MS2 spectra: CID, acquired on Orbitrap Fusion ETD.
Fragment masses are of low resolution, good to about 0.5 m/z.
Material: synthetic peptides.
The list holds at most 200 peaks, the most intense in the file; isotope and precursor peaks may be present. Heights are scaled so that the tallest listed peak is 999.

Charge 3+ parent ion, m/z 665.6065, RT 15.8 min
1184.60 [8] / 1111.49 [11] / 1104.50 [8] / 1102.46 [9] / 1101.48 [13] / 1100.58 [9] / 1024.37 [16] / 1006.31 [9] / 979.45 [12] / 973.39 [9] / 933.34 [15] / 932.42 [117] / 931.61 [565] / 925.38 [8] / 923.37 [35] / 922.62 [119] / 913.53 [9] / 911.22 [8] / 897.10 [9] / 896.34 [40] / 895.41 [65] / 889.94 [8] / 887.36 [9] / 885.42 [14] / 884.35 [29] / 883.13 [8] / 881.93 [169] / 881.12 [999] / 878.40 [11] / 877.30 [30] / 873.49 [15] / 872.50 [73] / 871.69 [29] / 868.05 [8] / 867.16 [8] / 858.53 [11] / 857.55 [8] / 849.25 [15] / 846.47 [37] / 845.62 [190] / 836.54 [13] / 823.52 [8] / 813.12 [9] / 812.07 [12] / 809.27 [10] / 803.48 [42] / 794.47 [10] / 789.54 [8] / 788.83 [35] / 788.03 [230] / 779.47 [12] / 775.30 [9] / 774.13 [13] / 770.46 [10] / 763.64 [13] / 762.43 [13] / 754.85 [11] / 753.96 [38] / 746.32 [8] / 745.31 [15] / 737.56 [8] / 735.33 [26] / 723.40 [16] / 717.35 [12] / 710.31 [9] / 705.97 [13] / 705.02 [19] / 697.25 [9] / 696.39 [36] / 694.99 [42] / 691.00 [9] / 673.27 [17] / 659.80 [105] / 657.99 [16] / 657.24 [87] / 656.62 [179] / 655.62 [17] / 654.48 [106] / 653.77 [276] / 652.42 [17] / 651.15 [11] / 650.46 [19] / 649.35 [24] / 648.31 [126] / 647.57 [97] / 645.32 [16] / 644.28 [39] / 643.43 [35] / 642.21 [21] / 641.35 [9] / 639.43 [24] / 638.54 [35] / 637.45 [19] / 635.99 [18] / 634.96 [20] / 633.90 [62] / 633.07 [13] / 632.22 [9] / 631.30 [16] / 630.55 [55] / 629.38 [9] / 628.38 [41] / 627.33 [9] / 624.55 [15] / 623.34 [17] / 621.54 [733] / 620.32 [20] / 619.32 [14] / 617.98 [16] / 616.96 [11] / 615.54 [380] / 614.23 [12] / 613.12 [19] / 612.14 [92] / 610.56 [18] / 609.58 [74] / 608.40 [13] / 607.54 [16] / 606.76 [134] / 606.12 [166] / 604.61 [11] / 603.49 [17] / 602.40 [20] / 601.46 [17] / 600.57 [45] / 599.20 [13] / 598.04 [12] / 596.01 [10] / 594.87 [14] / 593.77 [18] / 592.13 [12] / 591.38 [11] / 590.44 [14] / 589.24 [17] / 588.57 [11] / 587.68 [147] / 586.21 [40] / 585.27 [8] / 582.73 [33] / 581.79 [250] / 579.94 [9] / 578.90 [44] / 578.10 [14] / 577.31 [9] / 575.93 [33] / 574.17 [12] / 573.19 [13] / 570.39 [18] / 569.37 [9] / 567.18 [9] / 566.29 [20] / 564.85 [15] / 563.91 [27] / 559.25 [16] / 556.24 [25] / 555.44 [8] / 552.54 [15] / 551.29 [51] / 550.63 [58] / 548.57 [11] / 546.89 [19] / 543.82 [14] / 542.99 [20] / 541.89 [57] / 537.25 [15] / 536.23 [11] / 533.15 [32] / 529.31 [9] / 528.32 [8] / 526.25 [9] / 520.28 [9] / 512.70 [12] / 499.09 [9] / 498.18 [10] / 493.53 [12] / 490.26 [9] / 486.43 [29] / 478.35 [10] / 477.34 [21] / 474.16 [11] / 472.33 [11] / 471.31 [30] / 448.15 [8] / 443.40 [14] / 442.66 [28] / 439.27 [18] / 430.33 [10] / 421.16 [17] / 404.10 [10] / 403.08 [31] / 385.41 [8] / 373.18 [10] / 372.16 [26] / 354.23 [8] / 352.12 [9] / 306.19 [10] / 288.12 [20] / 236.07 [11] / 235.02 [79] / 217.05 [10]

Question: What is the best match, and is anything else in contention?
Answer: FSHVDSPNSEC(cam)KGEDATD
P(correct): 99%

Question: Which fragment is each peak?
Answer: 288.12 y3-H2O, 372.16 b3, 403.08 y4-H2O, 404.10 y4-H2O iso1, 471.31 b4, 472.33 b4 iso1, 550.63 b10^2+, 556.24 y10^2+, 586.21 b5, 587.68 y16^3+ or b16^3+, 621.54 b17^3+ or b11-H2O^2+, 659.80 precursor-H2O^3+, 735.33 y7, 788.03 b14^2+, 845.62 b15^2+, 877.30 y8-H2O, 878.40 y8-H2O iso1, 881.12 y16^2+ or b16^2+, 884.35 b8, 885.42 b8 iso1, 895.41 y8, 896.34 y8 iso1, 931.61 b17^2+

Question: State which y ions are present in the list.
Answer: y7, y8 and y10.

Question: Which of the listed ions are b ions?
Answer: b3, b4, b5, b8, b10, b14, b15 and b17.

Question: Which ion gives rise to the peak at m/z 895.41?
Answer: What appears at m/z 895.41 is y8, namely the last 8 residues (CKGEDATD), charge 1+.